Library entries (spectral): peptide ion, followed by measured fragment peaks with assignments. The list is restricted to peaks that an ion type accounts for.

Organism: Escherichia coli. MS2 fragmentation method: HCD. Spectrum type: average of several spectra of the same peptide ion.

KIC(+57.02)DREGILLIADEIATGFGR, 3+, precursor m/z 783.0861
175.119 <120> "y1+"
232.141 <55> "y2+"
242.187 <57> "b2+"
284.197 <64> "GIL internal"
436.230 <105> "y4+"
537.279 <97> "y5+"
608.315 <199> "y6+"
721.403 <138> "y7+"
850.442 <178> "y8+"
851.433 <52> "y8+ isotope"
965.473 <357> "y9+"
1036.507 <1000> "y10+"
1149.592 <819> "y11+"
1262.677 <380> "y12+"
1375.748 <146> "y13+"
Posterior probability: 0.99